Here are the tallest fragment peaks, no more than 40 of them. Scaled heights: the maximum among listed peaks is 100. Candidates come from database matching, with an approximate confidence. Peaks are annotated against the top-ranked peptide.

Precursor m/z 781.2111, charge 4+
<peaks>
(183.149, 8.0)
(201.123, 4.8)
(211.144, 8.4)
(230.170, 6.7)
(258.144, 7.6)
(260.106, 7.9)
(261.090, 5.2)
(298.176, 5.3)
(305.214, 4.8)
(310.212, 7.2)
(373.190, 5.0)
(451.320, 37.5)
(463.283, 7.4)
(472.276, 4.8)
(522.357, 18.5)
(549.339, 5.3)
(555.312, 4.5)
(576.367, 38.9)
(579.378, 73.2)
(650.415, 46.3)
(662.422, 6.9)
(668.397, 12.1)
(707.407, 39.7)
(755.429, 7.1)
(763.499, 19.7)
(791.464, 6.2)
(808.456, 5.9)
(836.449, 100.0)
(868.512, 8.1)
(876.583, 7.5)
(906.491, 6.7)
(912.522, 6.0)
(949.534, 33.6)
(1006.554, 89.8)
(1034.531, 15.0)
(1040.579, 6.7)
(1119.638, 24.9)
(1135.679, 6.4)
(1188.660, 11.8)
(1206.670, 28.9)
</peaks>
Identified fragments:
| m/z | ion |
|---|---|
| 183.149 | int PI-CO |
| 201.123 | int IS |
| 211.144 | int PI |
| 258.144 | int GIS |
| 260.106 | int MQ |
| 261.090 | int ME |
| 298.176 | int ISP |
| 305.214 | tag ion |
| 310.212 | int PIV |
| 373.190 | int IMQ |
| 451.320 | y(1) |
| 463.283 | b(2) |
| 522.357 | y(2) |
| 555.312 | int PIVTSG |
| 576.367 | b(3) |
| 579.378 | y(3) |
| 650.415 | y(4) |
| 707.407 | b(4) |
| 763.499 | y(5) |
| 808.456 | a(5) |
| 836.449 | b(5) |
| 876.583 | y(6) |
| 949.534 | b(6) |
| 1006.554 | b(7) |
| 1119.638 | b(8) |
| 1135.679 | y(8) |
| 1188.660 | b(9)-H2O |
| 1206.670 | b(9) |
Leading candidate: [+304.2071]-GTLMELGISPIVTSGLIMQLLAGAK[+304.2071]
Certainty: 99%
PTMs: a TMTpro tag on the N-terminus and a TMTpro tag on K25
Precursor error: +0.0 ppm
Share of listed intensity explained: 88%
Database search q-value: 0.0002
Observed mass: 3120.815 Da
Order not fixed by the main ion series: G1-T2, P10-I17, M18-Q19

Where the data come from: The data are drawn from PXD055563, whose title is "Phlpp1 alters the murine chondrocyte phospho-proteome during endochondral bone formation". The analysed material came from Mus musculus. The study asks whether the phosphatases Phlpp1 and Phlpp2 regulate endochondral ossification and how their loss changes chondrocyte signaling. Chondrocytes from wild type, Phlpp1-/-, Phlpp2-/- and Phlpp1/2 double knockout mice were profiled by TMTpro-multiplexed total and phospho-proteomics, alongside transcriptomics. Conditions of this sample: material: chondrocytes; extract: total protein (unenriched); fraction: 02. Peptides were produced with trypsin as the protease. The spectra were recorded on Orbitrap Fusion Lumos.